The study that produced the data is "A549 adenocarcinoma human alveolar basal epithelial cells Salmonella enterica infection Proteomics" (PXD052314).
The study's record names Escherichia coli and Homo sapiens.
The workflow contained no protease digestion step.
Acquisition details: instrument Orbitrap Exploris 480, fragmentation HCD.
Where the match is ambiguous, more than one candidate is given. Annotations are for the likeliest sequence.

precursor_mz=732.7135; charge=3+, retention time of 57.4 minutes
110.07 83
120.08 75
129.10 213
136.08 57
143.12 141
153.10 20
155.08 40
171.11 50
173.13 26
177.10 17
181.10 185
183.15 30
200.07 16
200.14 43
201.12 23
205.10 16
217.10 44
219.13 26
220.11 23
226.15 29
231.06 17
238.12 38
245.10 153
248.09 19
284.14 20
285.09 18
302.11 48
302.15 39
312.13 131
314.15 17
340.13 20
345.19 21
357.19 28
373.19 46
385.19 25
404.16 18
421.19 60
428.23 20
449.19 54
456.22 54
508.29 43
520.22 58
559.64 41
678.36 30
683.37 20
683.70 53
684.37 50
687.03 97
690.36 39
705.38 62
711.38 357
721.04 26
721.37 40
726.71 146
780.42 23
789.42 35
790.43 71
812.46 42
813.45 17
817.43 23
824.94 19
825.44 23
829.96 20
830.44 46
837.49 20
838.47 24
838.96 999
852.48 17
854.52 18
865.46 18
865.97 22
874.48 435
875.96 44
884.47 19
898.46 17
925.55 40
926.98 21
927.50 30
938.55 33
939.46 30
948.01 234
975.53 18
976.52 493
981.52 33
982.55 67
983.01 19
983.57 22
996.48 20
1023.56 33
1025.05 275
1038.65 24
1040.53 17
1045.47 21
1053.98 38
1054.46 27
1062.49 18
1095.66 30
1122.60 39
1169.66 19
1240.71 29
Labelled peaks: 838.96: y15++, 976.52: y18++, 874.48: y16++, 711.38: prec-CH4SO+++, 1025.05: y19++, 948.01: y17++, 181.10: b2-CH4SO, 245.10: b2, 726.71: prec-H2O+++, 120.08: Imm-F, 790.43: y14++, 421.19: a4, 520.22: b5, 136.08: Imm-Y, 449.19: b4, 456.22: b5-CH4SO, 683.70: y19+++, 302.11: b3, 373.19: int PGFA, 830.44: y15-NH3++, 217.10: a2, 155.08: int PG, 302.15: int PGF, 238.12: b3-CH4SO, 219.13: y2, 385.19: b4-CH4SO, 201.12: y2-H2O, 865.97: y16-NH3++, 829.96: y15-H2O++, 177.10: int GF-CO, 205.10: int GF
ID: M[Oxidation]PGFAPLTSRGSQQYRALTV (90%)
Monoisotopic mass: 2195.1157 Da
Error: +1.3 ppm
Cleavages seen: 7 of 19